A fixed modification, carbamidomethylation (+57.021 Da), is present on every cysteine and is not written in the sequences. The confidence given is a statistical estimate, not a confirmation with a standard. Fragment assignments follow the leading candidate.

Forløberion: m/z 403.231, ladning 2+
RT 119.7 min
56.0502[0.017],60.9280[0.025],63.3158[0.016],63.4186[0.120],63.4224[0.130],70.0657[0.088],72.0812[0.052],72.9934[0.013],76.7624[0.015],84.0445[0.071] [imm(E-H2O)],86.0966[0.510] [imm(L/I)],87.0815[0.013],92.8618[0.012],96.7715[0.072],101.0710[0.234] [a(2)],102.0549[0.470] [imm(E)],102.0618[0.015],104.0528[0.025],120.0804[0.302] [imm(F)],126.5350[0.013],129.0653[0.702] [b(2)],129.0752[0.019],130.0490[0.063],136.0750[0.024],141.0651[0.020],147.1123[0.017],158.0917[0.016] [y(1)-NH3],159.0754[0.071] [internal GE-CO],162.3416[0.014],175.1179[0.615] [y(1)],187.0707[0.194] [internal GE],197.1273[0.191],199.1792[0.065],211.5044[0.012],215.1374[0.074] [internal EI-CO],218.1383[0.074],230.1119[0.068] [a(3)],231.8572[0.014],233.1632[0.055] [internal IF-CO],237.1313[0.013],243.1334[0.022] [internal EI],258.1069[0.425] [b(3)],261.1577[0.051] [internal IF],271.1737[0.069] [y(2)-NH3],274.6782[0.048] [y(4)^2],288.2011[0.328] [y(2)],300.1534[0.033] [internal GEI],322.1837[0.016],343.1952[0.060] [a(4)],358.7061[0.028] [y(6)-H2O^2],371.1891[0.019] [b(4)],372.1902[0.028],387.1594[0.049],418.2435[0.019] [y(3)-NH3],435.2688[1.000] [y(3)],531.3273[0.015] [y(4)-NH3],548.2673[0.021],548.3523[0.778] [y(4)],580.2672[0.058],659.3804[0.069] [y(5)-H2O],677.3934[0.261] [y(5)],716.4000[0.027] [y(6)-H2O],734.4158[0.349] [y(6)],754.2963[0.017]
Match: AGEIFLR (near certain)
Modifications: none
Molecular formula: C37H60N10O10
Theoretical neutral mass: 804.4494 Da
Explained intensity: 84%
Bond coverage: 6 of 6
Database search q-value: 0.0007
Observed mass: 804.447 Da
Peptide ends: one end was not made by the enzyme

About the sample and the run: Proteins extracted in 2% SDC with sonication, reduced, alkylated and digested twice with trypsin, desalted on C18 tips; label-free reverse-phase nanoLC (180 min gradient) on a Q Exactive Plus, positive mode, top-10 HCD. The protein sample was treated with trypsin for digestion. Method used for fragmentation: HCD.